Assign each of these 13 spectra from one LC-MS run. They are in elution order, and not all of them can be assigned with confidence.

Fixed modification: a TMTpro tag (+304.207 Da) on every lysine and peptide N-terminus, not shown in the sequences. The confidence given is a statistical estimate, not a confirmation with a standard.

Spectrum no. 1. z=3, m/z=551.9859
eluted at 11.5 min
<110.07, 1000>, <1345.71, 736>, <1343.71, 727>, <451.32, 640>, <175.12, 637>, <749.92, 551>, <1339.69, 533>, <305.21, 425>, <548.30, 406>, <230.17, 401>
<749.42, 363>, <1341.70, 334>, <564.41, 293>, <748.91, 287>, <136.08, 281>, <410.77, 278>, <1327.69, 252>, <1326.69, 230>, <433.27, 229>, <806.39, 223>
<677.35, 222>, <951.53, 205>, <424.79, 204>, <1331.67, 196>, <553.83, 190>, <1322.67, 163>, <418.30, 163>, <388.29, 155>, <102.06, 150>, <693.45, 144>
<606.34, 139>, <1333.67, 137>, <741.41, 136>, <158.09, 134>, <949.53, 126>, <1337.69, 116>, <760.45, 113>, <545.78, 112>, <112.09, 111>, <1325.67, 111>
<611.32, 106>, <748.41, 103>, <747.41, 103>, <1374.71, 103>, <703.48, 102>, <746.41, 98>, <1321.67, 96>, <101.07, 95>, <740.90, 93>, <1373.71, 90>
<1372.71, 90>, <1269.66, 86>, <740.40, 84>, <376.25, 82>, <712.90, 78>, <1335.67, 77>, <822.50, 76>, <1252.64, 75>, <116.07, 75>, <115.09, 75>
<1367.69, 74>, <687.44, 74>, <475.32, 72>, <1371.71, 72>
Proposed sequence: QDEEQRLK 99%
Matched intensity: 24%; Protein's organism: Mus musculus; Order not shown by the fragments: Q5-R6
Ion assignments:
ion	m/z
imm Q	101.07
imm E	102.06
imm R-NH3	112.09
tag ion	305.21
y4++	424.79
b1+	433.27
y1+	451.32
b6++	545.78
b2+	548.30
y6++	553.83
y2+	564.41
b3+	677.35
y3-NH3+	703.48
b4+	806.39

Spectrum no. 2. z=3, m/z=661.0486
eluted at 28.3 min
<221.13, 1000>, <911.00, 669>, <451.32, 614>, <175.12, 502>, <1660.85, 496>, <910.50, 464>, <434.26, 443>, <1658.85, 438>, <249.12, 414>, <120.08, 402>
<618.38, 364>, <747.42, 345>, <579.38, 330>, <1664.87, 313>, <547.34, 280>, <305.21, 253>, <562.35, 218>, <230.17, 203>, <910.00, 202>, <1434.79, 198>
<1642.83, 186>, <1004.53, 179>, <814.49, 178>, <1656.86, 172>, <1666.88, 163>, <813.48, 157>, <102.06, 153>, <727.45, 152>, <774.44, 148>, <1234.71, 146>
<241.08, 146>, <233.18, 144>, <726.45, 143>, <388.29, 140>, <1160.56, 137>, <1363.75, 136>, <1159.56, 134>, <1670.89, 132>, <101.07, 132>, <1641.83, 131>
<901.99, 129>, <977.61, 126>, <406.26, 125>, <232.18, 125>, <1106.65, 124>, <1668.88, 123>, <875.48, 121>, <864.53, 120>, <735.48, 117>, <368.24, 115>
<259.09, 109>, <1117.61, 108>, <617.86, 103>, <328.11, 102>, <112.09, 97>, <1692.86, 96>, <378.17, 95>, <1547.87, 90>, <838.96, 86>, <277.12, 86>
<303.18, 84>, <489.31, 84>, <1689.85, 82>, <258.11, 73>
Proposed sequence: ELAEQELEKQR 99%
Matched intensity: 34%; Protein's organism: Mus musculus; Order not shown by the fragments: none
Ion assignments:
ion	m/z
imm Q	101.07
imm E	102.06
imm R-NH3	112.09
y1+	175.12
y2+	303.18
tag ion	305.21
y3++	368.24
a1+	406.26
b1+	434.26
y5++	489.31
b2+	547.34
y7++	617.86
b3+	618.38
y3+	735.48
b4+	747.42
y10++	774.44
y4+	864.53
b5+	875.48
y5+	977.61
b6+	1004.53
y6+	1106.65
b7+	1117.61
y7+	1234.71
y8+	1363.75
y9+	1434.79
y10+	1547.87

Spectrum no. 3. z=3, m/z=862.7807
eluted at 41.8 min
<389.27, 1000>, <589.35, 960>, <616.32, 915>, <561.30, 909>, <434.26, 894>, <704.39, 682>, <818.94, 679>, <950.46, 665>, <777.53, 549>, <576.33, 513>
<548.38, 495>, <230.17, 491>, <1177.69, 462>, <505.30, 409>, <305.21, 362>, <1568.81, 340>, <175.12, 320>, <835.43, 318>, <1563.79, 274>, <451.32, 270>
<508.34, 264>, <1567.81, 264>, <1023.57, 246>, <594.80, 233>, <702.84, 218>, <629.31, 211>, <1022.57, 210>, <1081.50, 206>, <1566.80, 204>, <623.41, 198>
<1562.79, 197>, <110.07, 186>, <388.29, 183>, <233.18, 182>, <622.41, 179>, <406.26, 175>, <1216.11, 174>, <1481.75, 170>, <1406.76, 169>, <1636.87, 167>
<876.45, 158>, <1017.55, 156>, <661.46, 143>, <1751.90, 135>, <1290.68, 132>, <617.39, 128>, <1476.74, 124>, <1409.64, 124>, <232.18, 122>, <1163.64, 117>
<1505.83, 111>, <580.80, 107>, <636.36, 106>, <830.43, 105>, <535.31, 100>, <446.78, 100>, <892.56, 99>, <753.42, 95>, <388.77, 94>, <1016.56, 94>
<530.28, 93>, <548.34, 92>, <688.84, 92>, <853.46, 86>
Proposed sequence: EAAQMDMVNDGVEDLRGK 99%
Matched intensity: 53%; Protein's organism: Mus musculus; Order not shown by the fragments: N9-D10, G11-E13, L15-R16
Ion assignments:
ion	m/z
tag ion	305.21
y4++	389.27
a1+	406.26
b1+	434.26
y5++	446.78
y1+	451.32
b2+	505.30
y2+	508.34
a3+	548.34
b3+	576.33
y8++	589.35
b4+	704.39
y11++	753.42
y4+	777.53
y12++	818.94
b5+	835.43
y13++	876.45
y5+	892.56
b6+	950.46
b7+	1081.50
y8+	1177.69
y10+	1406.76
b10+	1409.64
y11+	1505.83
y12+	1636.87
y13+	1751.90

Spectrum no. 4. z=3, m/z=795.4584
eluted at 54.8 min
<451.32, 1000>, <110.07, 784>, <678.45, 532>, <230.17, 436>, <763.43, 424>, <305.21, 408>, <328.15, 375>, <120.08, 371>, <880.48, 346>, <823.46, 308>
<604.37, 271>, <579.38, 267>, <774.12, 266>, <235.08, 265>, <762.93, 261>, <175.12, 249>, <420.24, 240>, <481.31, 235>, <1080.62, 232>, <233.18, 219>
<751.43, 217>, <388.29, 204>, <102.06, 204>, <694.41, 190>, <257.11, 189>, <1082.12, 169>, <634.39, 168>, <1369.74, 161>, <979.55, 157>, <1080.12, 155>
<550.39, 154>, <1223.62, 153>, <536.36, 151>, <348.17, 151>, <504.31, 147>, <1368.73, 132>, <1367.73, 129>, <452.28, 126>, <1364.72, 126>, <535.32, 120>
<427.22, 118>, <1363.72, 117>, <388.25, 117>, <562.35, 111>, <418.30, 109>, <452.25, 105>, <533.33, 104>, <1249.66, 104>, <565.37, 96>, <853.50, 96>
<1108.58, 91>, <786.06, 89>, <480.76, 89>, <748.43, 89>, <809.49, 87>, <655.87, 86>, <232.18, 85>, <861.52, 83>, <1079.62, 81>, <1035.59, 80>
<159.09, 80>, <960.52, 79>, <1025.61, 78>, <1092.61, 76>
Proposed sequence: M[+15.9949]FVGGLSWDTSKK 60%; EPRPPGPRRM[+15.9949]DPVQK 15%
Ion assignments, assuming the first:
ion	m/z
imm F	120.08
imm W	159.09
tag ion	305.21
y1+	451.32
b1+	452.25
b2-CH4SO+	535.32
y4++	536.36
b3-CH4SO+	634.39
b5-CH4SO+	748.43
parent-CH4SO+++	774.12
b6-CH4SO+	861.52
b9-CH4SO+	1249.66

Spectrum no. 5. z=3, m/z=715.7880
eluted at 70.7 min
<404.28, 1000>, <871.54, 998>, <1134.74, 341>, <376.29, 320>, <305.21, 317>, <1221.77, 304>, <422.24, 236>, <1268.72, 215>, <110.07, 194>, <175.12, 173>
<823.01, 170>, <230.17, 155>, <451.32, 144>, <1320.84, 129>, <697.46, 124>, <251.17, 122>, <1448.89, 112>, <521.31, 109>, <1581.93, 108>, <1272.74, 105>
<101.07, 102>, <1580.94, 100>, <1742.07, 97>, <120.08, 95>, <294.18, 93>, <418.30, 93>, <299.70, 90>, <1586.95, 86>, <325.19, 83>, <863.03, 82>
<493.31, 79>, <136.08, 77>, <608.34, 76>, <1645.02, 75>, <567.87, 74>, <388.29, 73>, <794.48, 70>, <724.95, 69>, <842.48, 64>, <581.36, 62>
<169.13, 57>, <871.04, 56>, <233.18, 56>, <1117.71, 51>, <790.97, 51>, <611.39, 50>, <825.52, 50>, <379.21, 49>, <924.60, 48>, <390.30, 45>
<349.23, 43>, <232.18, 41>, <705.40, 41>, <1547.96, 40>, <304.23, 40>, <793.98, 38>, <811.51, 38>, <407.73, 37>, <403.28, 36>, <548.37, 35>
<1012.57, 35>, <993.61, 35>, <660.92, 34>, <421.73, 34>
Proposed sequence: VPPVQVSPLIKFGR 99%
Matched intensity: 70%; Protein's organism: Mus musculus; Order not shown by the fragments: P8-L9, F12-G13
Ion assignments:
ion	m/z
imm Q	101.07
imm F	120.08
y1+	175.12
PPV internal	294.18
tag ion	305.21
PVQ internal	325.19
a1+	376.29
y3+	379.21
b1+	404.28
PPVQ internal	422.24
PPVQV internal	521.31
y7++	567.87
y13+++	581.36
PPVQVS internal	608.34
y8++	611.39
y9++	660.92
b4+	697.46
y10++	724.95
y4-NH3+	794.48
y4+	811.51
y12++	823.01
b5+	825.52
y13-NH3++	863.03
y13++	871.54
b7-H2O+	993.61
y7-NH3+	1117.71
y7+	1134.74
b9+	1221.77
y9+	1320.84
y10+	1448.89
y11+	1547.96
y12+	1645.02
y13+	1742.07

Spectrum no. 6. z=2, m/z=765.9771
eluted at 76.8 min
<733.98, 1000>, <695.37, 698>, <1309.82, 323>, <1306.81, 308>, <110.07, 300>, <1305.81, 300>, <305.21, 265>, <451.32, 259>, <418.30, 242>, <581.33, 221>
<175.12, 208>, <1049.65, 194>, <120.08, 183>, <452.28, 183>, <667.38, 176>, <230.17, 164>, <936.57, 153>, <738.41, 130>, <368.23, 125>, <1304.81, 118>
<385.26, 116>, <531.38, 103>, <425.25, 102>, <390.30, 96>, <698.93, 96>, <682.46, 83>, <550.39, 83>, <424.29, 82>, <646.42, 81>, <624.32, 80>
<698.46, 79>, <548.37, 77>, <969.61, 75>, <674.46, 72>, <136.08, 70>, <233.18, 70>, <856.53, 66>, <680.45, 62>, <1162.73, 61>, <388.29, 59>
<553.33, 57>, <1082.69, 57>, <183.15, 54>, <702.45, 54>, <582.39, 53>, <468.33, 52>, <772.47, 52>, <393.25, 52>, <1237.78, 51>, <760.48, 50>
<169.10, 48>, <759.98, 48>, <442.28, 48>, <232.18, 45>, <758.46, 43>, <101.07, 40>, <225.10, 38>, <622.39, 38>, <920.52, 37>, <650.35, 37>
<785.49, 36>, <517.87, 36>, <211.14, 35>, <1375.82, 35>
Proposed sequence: LIGNM[+15.9949]ALLPLR 90%
Matched intensity: 36%; Protein's organism: Mus musculus; Order not shown by the fragments: G3-N4, P9-L10
Ion assignments:
ion	m/z
y1+	175.12
tag ion	305.21
y3-NH3+	368.23
y3+	385.26
a1+	390.30
b1+	418.30
b2+	531.38
a4+	674.46
y6+	682.46
b4+	702.45
parent-CH4SO++	733.98
b5-CH4SO+	785.49
b6-CH4SO+	856.53
b6+	920.52
y9-CH4SO+	936.57
b7-CH4SO+	969.61
y10-CH4SO+	1049.65
b8-CH4SO+	1082.69

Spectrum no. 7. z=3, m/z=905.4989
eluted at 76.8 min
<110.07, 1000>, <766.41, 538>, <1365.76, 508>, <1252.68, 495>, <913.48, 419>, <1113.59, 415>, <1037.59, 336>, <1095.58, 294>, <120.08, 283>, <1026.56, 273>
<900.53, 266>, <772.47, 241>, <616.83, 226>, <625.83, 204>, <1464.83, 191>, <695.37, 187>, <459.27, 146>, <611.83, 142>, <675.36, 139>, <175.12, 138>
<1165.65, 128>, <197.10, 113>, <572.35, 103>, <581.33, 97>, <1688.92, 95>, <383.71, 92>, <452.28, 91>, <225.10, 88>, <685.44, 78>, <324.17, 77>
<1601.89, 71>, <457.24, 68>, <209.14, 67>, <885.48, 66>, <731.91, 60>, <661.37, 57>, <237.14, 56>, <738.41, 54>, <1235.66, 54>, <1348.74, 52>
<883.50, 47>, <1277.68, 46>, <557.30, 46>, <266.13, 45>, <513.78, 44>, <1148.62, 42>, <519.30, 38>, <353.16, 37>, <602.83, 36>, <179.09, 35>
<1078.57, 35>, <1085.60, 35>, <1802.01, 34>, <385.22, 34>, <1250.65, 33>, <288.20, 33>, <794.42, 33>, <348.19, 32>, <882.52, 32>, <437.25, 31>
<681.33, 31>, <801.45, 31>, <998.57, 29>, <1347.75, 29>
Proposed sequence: FENAFLSHVISQHQSLLGNIR 99%
Matched intensity: 92%; Protein's organism: Mus musculus; Order not shown by the fragments: G18-N19
Ion assignments:
ion	m/z
imm H	110.07
imm F	120.08
y1+	175.12
SH-CO internal	197.10
HV-CO internal	209.14
SH internal	225.10
HV internal	237.14
QH internal	266.13
y2+	288.20
SHV internal	324.17
SQH internal	353.16
y3-NH3+	385.22
LSHV internal	437.25
b1+	452.28
y4+	459.27
y9++	519.30
y5+	572.35
b2+	581.33
b8-H2O++	616.83
b8++	625.83
b9++	675.36
y6+	685.44
b3+	695.37
b10++	731.91
a4+	738.41
b4+	766.41
y7+	772.47
y14++	801.45
y8-H2O+	882.52
y8-NH3+	883.50
a5+	885.48
y8+	900.53
b5+	913.48
a6+	998.57
b6+	1026.56
y9+	1037.59
a7+	1085.60
b7-H2O+	1095.58
b7+	1113.59
y10-NH3+	1148.62
y10+	1165.65
y11-NH3+	1235.66
b8+	1250.65
y11+	1252.68
y12-H2O+	1347.75
y12-NH3+	1348.74
y12+	1365.76
y13+	1464.83
y14+	1601.89
y15+	1688.92
y16+	1802.01

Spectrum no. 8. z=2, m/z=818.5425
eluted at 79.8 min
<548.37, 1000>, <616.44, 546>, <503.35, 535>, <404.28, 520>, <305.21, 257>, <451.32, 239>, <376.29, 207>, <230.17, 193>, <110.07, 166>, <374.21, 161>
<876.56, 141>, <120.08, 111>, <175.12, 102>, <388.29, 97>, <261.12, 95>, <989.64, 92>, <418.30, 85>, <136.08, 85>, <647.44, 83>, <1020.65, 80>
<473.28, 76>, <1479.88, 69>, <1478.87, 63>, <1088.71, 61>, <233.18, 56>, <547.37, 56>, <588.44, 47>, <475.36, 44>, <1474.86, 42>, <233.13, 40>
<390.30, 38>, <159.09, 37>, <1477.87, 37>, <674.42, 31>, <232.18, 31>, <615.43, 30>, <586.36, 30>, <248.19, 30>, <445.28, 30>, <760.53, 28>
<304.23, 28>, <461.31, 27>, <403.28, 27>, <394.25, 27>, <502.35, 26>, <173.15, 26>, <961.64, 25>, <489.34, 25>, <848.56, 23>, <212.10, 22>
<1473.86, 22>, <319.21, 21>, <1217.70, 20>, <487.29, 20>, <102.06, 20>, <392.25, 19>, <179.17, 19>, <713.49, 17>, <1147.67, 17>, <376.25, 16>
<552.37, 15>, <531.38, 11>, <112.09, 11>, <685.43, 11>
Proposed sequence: VVLPYLVPK 99%
Matched intensity: 72%; Protein's organism: Mus musculus; Order not shown by the fragments: none
Ion assignments:
ion	m/z
imm Y	136.08
PY-CO internal	233.13
PY internal	261.12
tag ion	305.21
LPY internal	374.21
a1+	376.29
b1+	404.28
y1+	451.32
VLPY internal	473.28
a2+	475.36
LPYL internal	487.29
b2+	503.35
y2+	548.37
a3+	588.44
b3+	616.44
y3+	647.44
b4+	713.49
y4+	760.53
a5+	848.56
b5+	876.56
a6+	961.64
b6+	989.64
y6+	1020.65
b7+	1088.71

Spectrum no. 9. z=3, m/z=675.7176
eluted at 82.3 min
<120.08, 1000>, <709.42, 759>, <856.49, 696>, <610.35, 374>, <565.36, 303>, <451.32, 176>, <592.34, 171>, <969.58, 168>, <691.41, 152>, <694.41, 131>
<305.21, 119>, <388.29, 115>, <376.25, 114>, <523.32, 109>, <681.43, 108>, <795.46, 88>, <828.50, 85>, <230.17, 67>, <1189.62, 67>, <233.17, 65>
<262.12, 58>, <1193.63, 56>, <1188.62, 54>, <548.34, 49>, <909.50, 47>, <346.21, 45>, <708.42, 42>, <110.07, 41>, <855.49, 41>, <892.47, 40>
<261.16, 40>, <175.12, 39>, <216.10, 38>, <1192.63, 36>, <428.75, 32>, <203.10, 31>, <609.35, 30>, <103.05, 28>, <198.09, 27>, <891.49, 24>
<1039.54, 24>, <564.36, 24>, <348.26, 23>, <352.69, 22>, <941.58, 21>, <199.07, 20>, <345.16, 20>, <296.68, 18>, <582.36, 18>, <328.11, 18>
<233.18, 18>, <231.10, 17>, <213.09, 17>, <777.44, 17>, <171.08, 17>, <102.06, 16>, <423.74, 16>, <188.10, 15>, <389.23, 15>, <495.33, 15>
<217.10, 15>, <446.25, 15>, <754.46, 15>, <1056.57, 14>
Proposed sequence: AFSVFLFNTENK 99%
Matched intensity: 85%; Protein's organism: Mus musculus; Order not shown by the fragments: none
Ion assignments:
ion	m/z
imm E	102.06
imm F	120.08
NT-CO internal	188.10
NT-H2O internal	198.09
TE-CO internal	203.10
TE-H2O internal	213.09
NT internal	216.10
TE internal	231.10
FL-CO internal	233.17
FL internal	261.16
FN internal	262.12
tag ion	305.21
a1+	348.26
b1+	376.25
y4-H2O++	389.23
y5-H2O++	446.25
y1+	451.32
a2+	495.33
b2+	523.32
y2-NH3+	548.34
y2+	565.36
a3+	582.36
b3-H2O+	592.34
b3+	610.35
a4+	681.43
b4-H2O+	691.41
y3+	694.41
b4+	709.42
y4-H2O+	777.44
y4+	795.46
a5+	828.50
b5+	856.49
y5-H2O+	891.49
y5-NH3+	892.47
y5+	909.50
a6+	941.58
b6+	969.58
y6-NH3+	1039.54
y6+	1056.57

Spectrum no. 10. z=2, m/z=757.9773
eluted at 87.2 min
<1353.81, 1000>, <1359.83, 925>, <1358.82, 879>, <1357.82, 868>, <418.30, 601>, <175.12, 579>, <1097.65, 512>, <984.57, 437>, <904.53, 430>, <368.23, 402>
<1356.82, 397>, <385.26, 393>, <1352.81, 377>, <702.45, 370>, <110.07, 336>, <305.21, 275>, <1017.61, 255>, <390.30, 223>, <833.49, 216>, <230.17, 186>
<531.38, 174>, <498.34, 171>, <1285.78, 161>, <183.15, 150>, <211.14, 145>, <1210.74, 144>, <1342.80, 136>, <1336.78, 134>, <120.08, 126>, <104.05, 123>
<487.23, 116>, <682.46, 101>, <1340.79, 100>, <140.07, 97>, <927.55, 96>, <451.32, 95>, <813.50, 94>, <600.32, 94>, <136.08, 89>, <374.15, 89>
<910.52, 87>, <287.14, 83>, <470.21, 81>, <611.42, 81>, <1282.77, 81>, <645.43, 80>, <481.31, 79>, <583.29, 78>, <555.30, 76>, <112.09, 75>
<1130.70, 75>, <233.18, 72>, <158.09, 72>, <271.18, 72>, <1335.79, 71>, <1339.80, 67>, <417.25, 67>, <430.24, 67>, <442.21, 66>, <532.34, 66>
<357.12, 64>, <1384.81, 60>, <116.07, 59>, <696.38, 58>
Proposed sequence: LIGNMALLPLR 99%
Matched intensity: 46%; Protein's organism: Mus musculus; Order not shown by the fragments: P9-L10
Ion assignments:
ion	m/z
imm M	104.05
imm R-NH3	112.09
y1-NH3+	158.09
y1+	175.12
LP-CO internal	183.15
LP internal	211.14
y2-NH3+	271.18
tag ion	305.21
y3-NH3+	368.23
GNMA internal	374.15
y3+	385.26
a1+	390.30
b1+	418.30
y4-NH3+	481.31
y4+	498.34
b2+	531.38
y5+	611.42
y6+	682.46
b4+	702.45
y7+	813.50
b5+	833.49
b6+	904.53
y8-NH3+	910.52
y8+	927.55
y9+	984.57
b7+	1017.61
y10+	1097.65
b8+	1130.70

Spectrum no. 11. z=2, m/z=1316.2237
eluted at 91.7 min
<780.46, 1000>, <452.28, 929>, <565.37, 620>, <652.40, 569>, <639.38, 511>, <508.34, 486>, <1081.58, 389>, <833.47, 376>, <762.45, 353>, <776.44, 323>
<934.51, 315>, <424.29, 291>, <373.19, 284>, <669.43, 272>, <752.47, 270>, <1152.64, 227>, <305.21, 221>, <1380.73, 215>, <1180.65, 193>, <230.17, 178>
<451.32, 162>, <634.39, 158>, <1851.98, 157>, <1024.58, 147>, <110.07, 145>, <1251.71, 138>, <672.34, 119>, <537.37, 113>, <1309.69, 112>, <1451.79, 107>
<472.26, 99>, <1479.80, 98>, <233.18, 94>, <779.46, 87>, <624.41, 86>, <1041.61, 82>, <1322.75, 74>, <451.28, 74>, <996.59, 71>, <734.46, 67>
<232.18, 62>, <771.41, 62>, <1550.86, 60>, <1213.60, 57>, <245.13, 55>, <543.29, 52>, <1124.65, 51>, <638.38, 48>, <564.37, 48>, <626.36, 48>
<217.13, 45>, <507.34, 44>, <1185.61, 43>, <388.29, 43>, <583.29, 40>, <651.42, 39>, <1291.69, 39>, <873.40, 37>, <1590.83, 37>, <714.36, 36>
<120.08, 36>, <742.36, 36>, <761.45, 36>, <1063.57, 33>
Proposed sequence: FLSQPFQVAEVFTGHMGK 99%
Matched intensity: 86%; Protein's organism: Mus musculus; Order not shown by the fragments: P5-F6
Ion assignments:
ion	m/z
imm H	110.07
imm F	120.08
PF-CO internal	217.13
PF internal	245.13
tag ion	305.21
QPF internal	373.19
a1+	424.29
y1+	451.32
b1+	452.28
PFQV internal	472.26
y2+	508.34
a2+	537.37
PFQVA internal	543.29
b2+	565.37
a3+	624.41
b3-H2O+	634.39
y3+	639.38
b3+	652.40
PFQVAE internal	672.34
a4+	752.47
b4-H2O+	762.45
y4+	776.44
b4+	780.46
y5+	833.47
y6+	934.51
a6+	996.59
b6+	1024.58
y7-H2O+	1063.57
y7+	1081.58
a7+	1124.65
b7+	1152.64
y8+	1180.65
b8+	1251.71
y9-H2O+	1291.69
y9+	1309.69
b9+	1322.75
y10+	1380.73
b10+	1451.79
y11+	1479.80
b11+	1550.86
y12-NH3+	1590.83
y14+	1851.98

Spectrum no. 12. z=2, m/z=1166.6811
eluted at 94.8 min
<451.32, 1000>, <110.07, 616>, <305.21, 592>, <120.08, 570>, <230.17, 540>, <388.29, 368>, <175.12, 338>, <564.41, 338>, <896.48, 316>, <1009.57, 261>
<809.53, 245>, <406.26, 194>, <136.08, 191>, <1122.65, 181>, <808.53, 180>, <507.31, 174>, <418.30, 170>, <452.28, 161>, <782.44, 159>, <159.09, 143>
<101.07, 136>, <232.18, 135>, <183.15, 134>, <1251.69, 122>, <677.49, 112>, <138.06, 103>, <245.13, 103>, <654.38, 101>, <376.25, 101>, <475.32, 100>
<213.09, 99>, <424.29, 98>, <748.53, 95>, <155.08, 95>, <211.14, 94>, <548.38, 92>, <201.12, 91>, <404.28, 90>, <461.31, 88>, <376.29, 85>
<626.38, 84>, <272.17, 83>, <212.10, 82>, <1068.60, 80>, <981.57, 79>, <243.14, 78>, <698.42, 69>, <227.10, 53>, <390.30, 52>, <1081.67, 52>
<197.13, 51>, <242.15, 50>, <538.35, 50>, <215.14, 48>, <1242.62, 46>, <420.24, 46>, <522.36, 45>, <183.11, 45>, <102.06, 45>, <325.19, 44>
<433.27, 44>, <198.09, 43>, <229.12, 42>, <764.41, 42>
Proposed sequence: TTFQNLIEGFEALLK 99%
Matched intensity: 45%; Protein's organism: Mus musculus; Order not shown by the fragments: G9-E11
Ion assignments:
ion	m/z
imm Q	101.07
imm E	102.06
imm F	120.08
tag ion	305.21
b1+	406.26
y1+	451.32
b2+	507.31
y2+	564.41
a3+	626.38
b3+	654.38
y3+	677.49
y4+	748.53
b4+	782.44
b5+	896.48
a6+	981.57
b6+	1009.57
y7+	1081.67
b7+	1122.65
b8+	1251.69

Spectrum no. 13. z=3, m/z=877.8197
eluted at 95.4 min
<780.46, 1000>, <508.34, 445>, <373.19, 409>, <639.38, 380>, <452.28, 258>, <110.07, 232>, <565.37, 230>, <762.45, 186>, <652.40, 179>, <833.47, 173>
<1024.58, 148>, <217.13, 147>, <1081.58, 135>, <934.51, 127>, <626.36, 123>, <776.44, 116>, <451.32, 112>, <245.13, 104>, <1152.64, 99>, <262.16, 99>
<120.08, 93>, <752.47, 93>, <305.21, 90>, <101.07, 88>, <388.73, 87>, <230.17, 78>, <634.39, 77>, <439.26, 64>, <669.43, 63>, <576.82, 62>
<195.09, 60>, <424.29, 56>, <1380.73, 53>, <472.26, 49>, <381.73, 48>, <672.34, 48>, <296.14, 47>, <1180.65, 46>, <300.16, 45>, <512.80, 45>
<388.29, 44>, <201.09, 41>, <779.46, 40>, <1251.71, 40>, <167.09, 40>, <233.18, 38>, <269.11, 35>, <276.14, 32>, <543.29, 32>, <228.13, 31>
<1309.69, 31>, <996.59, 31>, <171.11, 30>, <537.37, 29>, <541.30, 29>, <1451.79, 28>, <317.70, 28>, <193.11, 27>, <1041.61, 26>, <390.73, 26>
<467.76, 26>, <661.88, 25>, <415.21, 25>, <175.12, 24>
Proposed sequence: FLSQPFQVAEVFTGHMGK 99%
Matched intensity: 87%; Protein's organism: Mus musculus; Order not shown by the fragments: P5-F6
Ion assignments:
ion	m/z
imm Q	101.07
imm H	110.07
imm F	120.08
GH-CO internal	167.09
VA internal	171.11
GH internal	195.09
AE internal	201.09
PF-CO internal	217.13
QV internal	228.13
PF internal	245.13
HM internal	269.11
FQ internal	276.14
TGH internal	296.14
VAE internal	300.16
tag ion	305.21
QPF internal	373.19
y4++	388.73
a1+	424.29
y1+	451.32
b1+	452.28
y6++	467.76
PFQV internal	472.26
y2+	508.34
a2+	537.37
y7++	541.30
PFQVA internal	543.29
b2+	565.37
b3-H2O+	634.39
y3+	639.38
b3+	652.40
PFQVAE internal	672.34
a4+	752.47
b4-H2O+	762.45
y4+	776.44
b4+	780.46
y5+	833.47
y6+	934.51
a6+	996.59
b6+	1024.58
y7+	1081.58
b7+	1152.64
y8+	1180.65
b8+	1251.71
y9+	1309.69
y10+	1380.73
b10+	1451.79

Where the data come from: The specimen is from Mus musculus. The study examines how protein solubility changes in mouse liver with age, profiling soluble and insoluble (insolubilome) protein fractions. Liver tissue fractions from mice of different ages were TMT 18-plex labelled, pooled and fractionated, so each run holds all conditions. Conditions of this sample: run type: fraction series; material: liver; fraction: 22. Digest: trypsin. For these measurements the instrument was Orbitrap Exploris 480 and fragmentation was done by HCD.